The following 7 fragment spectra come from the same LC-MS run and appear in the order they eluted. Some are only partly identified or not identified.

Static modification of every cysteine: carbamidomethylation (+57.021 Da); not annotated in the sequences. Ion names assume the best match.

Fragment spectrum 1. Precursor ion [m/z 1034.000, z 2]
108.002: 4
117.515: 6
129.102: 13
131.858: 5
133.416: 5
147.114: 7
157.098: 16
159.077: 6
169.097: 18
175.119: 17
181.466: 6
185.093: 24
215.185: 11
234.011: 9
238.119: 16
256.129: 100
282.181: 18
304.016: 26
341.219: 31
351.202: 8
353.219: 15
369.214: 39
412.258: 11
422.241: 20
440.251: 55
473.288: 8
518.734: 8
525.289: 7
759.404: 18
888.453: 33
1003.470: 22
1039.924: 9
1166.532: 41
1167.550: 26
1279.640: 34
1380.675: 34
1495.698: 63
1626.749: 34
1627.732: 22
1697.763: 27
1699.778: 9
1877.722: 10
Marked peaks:
ion	m/z
a2	157.098
int(PA)	169.097
y1	175.119
b2	185.093
b3-H2O	238.119
b3	256.129
int(PAL)	282.181
a4	341.219
b4-H2O	351.202
int(PALA)	353.219
b4	369.214
a5	412.258
b5-H2O	422.241
b5	440.251
y4	473.288
y7	759.404
y8	888.453
y9	1003.470
y10	1166.532
y11	1279.640
y12	1380.675
y13	1495.698
y14	1626.749
y15	1697.763
Assignment: SPALAMN[Deamidated]TIYDETNAANLR picked at isotope +1, 0.90
PTMs: deamidation on N7; Theoretical neutral mass: 2064.9786 Da; Order not fixed by the main ion series: S1-P2, T13-A15, A16-L18

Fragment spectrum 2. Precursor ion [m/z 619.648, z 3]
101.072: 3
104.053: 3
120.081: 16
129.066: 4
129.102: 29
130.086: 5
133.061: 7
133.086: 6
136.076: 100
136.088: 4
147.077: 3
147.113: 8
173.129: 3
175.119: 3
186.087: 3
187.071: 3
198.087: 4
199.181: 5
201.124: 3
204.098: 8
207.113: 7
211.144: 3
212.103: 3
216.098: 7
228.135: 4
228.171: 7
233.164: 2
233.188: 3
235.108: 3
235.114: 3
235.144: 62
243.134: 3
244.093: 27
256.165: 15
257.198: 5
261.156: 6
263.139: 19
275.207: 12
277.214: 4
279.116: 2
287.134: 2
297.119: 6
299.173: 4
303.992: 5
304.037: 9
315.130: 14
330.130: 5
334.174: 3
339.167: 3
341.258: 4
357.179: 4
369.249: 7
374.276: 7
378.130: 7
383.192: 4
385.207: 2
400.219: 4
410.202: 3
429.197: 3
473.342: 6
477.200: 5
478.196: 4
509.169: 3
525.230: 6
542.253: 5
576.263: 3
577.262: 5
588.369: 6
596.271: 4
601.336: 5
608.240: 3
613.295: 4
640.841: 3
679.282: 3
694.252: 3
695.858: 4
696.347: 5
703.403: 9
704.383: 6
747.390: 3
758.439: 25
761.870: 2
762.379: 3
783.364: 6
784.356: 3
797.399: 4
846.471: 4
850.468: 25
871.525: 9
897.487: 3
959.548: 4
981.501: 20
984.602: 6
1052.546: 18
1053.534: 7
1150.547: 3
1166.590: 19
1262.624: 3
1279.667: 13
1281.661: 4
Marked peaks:
ion	m/z
immonium Q	101.072
immonium M	104.053
immonium F	120.081
y1-H2O	129.102
y1-NH3	130.086
immonium Y	136.076
y1	147.113
int(NA)	186.087
int(AN[Deamidated])	187.071
int(YA-CO)	207.113
int(N[Deamidated]Q-CO)	216.098
int(LN)	228.135
int(VK)	228.171
int(YA)	235.108
a2	235.144
int(N[Deamidated]Q)	244.093
y2-H2O	257.198
b2	263.139
y2	275.207
int(MF)	279.116
int(LNA)	299.173
int(AN[Deamidated]Q)	315.130
int(DDV)	330.130
b3	334.174
int(N[Deamidated]QL)	357.179
y3	374.276
int(FDD)	378.130
int(DDVV)	429.197
y4	473.342
int(FDDV)	477.200
int(MFDD)	509.169
b5	577.262
y5	588.369
y12-NH3(2+)	695.858
y6	703.403
y13(2+)	761.870
y14(2+)	797.399
y7	850.468
y8	981.501
y9	1052.546
y10	1166.590
y11-NH3	1262.624
y11	1279.667
Assignment: VYAN[Deamidated]QLNAMFDDVVKK picked at isotope +1, 0.70; else VYANQ[Deamidated]LNAMFDDVVKK picked at isotope +1, 0.20
Protein match: ATP synthase gamma chain (atpG, A0AAI8QGD5); Protein positions: 45-60

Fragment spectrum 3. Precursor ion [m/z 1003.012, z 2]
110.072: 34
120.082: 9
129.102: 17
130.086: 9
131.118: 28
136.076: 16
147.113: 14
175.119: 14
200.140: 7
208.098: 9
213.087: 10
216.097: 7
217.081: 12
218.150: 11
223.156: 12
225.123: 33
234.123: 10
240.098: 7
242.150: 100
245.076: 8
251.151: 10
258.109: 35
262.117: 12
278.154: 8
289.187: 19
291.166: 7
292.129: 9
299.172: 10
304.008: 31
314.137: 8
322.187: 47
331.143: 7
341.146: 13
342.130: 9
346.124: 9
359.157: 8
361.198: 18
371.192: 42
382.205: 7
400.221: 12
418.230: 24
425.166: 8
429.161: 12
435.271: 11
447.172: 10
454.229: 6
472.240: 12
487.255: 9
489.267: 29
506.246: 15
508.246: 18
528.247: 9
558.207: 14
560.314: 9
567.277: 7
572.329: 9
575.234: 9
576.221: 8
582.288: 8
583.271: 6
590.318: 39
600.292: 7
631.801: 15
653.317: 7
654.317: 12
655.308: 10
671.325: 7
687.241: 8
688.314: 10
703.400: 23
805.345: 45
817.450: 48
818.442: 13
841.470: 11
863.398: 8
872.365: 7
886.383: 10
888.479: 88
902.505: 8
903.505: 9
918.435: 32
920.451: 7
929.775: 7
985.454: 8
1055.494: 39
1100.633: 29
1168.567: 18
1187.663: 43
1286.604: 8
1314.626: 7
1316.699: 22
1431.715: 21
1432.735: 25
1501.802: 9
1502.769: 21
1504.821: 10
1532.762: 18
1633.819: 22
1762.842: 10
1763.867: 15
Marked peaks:
ion	m/z
y1-H2O	129.102
y1-NH3	130.086
y1	147.113
y2-H2O	200.140
int(TD)	217.081
y2	218.150
b2-NH3	225.123
int(QE-H2O)	240.098
b2	242.150
int(DE)	245.076
int(QE)	258.109
y3	289.187
int(IAN)	299.172
int(QET-H2O)	341.146
int(TDE)	346.124
int(QET)	359.157
b3	371.192
y4-H2O	400.221
y4	418.230
int(ETTD)	447.172
b4-H2O	454.229
b4	472.240
y5	489.267
y6	590.318
b6	688.314
y7	703.400
y8	817.450
b8-H2O	886.383
y9	888.479
b9-H2O	985.454
y11	1100.633
y12	1187.663
y13	1316.699
y16	1633.819
Assignment: IQETTDESVIANLTAEAAK picked at isotope +1, 0.99
PTMs: none; Theoretical neutral mass: 2003.0059 Da; Protein match: Carbon starvation protein A (cstA, A0AAI8QGU2); Protein positions: 637-655; Order not fixed by the main ion series: I1-Q2, T5-D6, V9-I10

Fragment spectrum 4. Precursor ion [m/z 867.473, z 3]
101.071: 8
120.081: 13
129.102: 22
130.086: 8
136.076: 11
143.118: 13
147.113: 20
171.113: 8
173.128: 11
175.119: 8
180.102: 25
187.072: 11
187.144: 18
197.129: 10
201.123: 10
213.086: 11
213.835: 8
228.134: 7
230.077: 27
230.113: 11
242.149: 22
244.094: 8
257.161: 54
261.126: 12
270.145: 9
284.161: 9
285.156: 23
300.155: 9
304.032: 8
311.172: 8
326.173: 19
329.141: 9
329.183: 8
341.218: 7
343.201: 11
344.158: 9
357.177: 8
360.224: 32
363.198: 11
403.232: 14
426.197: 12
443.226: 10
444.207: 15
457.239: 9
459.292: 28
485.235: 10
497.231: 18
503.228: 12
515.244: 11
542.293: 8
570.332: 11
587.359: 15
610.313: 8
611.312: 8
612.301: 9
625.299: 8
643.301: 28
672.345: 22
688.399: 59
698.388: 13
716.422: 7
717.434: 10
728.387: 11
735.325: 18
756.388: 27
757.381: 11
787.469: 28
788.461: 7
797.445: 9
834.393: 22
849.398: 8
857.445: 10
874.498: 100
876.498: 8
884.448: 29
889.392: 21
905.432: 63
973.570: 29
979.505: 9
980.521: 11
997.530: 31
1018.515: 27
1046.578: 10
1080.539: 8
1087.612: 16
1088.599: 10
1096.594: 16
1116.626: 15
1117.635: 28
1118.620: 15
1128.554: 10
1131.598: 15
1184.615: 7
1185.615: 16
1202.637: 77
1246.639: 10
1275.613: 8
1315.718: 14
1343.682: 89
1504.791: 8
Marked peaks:
ion	m/z
immonium Q	101.071
y1-H2O	129.102
y1-NH3	130.086
int(IG-CO)	143.118
y1	147.113
int(IG)	171.113
int(VT-CO)	173.128
b2	187.072
int(VT)	201.123
int(QV)	228.134
int(N[Deamidated]N)	230.077
int(TQ)	230.113
int(QI)	242.149
b3	300.155
a4	329.183
int(QLV)	341.218
y3-NH3	343.201
int(GSAQ)	344.158
b4	357.177
y3	360.224
b5-H2O	426.197
int(TQVN)	443.226
b5	444.207
y4	459.292
b6-H2O	497.231
b6	515.244
b7-H2O	625.299
b7	643.301
y6	688.399
b8	756.388
y7	787.469
y8	874.498
b9	884.448
y9	973.570
b10	997.530
y10	1087.612
b11	1096.594
y11-H2O	1184.615
y11-NH3	1185.615
y11	1202.637
y12	1315.718
Assignment: ADIGSAQIQLVSTIN[Deamidated]NVSVTQVNVK picked at isotope +1, 0.70; else ADIGSAQIQLVSTINN[Deamidated]VSVTQVNVK picked at isotope +1, 0.20
Protein match: Flagellin (flaB, A0AAI8MNV5); Protein positions: 443-467

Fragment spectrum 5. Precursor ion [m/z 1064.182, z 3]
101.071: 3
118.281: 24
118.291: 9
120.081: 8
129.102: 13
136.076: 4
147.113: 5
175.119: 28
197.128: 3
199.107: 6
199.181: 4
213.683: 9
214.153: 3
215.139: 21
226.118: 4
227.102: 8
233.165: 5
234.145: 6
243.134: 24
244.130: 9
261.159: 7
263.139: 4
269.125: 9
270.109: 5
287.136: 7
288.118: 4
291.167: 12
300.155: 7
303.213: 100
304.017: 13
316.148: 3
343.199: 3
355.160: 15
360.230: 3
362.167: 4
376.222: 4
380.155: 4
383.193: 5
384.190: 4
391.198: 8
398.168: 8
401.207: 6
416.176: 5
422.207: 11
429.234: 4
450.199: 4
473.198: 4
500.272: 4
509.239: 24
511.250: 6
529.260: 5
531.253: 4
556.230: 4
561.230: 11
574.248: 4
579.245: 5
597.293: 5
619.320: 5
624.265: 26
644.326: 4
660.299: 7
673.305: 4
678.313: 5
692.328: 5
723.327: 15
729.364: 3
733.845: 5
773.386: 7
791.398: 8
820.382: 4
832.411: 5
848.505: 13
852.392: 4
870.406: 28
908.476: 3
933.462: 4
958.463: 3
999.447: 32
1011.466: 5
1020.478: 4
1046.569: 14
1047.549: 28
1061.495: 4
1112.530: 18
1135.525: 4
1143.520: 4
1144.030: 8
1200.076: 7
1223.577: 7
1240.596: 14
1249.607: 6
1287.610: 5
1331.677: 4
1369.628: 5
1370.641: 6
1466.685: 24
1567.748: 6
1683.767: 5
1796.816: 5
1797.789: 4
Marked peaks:
ion	m/z
immonium Q	101.071
immonium F	120.081
y1-H2O	129.102
immonium Y	136.076
y1	147.113
int(TP)	199.107
a2	215.139
int(PE)	227.102
int(LF-CO)	233.165
y2	234.145
b2	243.134
int(DK)	244.130
int(LF)	261.159
int(YV)	263.139
int(GTQ-H2O)	269.125
int(EGT-H2O)	270.109
int(GTQ)	287.136
int(EGT)	288.118
y3	291.167
b3	300.155
int(VDK)	343.199
int(PEQ)	355.160
int(VLF)	360.230
y7(2+)	362.167
int(YVL)	376.222
b4-H2O	383.193
int(QYV)	391.198
b4	401.207
int(EGTQ)	416.176
y4	422.207
int(GTQY)	450.199
int(DKND)	473.198
y5	509.239
b5-H2O	511.250
b5	529.260
y6	624.265
b6	692.328
y7	723.327
y13(2+)	733.845
b7-H2O	773.386
b7	791.398
y8-H2O	852.392
y8	870.406
y9	999.447
y18-H2O(2+)	1011.466
y18(2+)	1020.478
y19-NH3(2+)	1061.495
y10	1112.530
y20(2+)	1143.520
y20(2+) M+1	1144.030
y21(2+)	1200.076
y11-NH3	1223.577
y11	1240.596
y22(2+)	1249.607
y12	1369.628
y12 M+1	1370.641
y13	1466.685
y14	1567.748
y16	1796.816
Assignment: IEGTQYVLFVDKNDTPEQIEFVDSMGSK picked at isotope +1, 0.99
PTMs: none; Theoretical neutral mass: 3188.5224 Da; Protein match: Outer-membrane lipoprotein carrier protein (lolA, A0AAI8MLD2); Protein positions: 116-143; Order not fixed by the main ion series: I1-E2, F9-V10, D11-K12, N13-D14

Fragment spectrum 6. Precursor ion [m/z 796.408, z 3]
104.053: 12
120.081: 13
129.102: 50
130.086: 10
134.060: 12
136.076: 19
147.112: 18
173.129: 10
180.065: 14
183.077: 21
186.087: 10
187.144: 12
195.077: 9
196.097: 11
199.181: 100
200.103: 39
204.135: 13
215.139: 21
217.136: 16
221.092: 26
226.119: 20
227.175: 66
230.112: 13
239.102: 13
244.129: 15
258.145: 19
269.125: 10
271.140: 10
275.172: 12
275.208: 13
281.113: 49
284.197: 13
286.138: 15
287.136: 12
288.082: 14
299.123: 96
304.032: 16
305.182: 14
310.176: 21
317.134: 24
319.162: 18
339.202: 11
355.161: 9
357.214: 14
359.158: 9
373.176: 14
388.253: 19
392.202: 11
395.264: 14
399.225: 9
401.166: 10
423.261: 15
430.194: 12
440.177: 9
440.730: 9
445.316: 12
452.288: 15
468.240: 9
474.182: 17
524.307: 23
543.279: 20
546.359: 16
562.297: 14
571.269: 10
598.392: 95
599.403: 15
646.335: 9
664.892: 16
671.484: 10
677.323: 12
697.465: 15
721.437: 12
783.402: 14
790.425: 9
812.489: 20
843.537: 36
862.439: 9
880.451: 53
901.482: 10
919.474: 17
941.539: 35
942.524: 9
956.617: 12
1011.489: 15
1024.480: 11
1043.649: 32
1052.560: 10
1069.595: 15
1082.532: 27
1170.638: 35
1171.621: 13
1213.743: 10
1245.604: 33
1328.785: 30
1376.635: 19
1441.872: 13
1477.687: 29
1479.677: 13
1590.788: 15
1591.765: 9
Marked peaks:
ion	m/z
immonium M	104.053
y1-H2O	129.102
y1-NH3	130.086
immonium Y	136.076
y1	147.112
a2	199.181
b2	227.175
int(LLG)	284.197
int(LGN[Deamidated])	286.138
int(GN[Deamidated]D)	288.082
y3	305.182
int(DKI)	357.214
int(LLGN[Deamidated])	399.225
int(LGN[Deamidated]D)	401.166
y5	546.359
y7	790.425
y8	919.474
y18(2+)	1024.480
y9	1082.532
y10	1245.604
y11	1376.635
y12	1477.687
y13	1590.788
Assignment: LLLGN[Deamidated]DGLLTMYYEEDKIGTK, 0.90
PTMs: deamidation on N5; Theoretical neutral mass: 2386.1978 Da; Order not fixed by the main ion series: G4-L8, E15-D16, K17-I18, G19-T20

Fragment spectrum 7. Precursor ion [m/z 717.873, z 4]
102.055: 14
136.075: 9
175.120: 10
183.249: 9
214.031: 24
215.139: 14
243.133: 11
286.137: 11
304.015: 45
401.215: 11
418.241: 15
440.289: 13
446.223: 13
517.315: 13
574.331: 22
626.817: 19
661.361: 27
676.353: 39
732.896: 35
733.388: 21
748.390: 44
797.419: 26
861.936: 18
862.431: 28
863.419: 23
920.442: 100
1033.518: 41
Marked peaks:
ion	m/z
immonium E	102.055
y1	175.120
int(IT)	215.139
int(IE)	243.133
int(LGD)	286.137
y4-NH3	401.215
y4	418.241
y5	517.315
y6	574.331
b11(2+)	626.817
y7	661.361
b12(2+)	676.353
b13(2+)	732.896
y8	748.390
b14(2+)	797.419
b15(2+)	861.936
b15(2+) M+1	862.431
y9	863.419
y10	920.442
y11	1033.518
Assignment: NN[Deamidated]DKIHFITPAVIEEILGDSSGVSGVR, 0.60; else N[Deamidated]NDKIHFITPAVIEEILGDSSGVSGVR, 0.30
The peaks do not settle the modification site.
Protein match: Thioredoxin reductase (trxB_1, A0AAI8MK11); Protein positions: 190-216

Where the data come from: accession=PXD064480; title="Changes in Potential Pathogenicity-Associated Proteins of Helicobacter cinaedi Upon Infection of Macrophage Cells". Sample organism: Helicobacter cinaedi CCUG 18818 = ATCC BAA-847. Conditions of this sample: strain: ATCC BAA-847. The protein sample was treated with trypsin for digestion. Instrument = Q Exactive HF.